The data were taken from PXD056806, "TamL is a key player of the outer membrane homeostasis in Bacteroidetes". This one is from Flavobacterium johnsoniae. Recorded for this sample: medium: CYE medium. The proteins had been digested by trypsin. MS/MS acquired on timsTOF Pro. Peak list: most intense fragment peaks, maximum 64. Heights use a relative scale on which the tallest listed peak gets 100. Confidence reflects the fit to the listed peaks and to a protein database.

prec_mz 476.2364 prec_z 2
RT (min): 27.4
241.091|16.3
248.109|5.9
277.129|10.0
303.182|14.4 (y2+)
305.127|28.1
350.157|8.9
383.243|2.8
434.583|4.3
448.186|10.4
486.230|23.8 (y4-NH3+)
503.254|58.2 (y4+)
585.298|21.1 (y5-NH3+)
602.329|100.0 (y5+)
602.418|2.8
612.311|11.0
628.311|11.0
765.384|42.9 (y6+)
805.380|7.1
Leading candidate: WYVAEQR (confidence 0.99)
Molecular formula: C44H62N12O12
Bond coverage: 4 of 6
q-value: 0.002
Protein's organism: Flavobacterium johnsoniae
Measured neutral mass: 950.458 Da
Stretches of unproven order: A4-E5, Q6-R7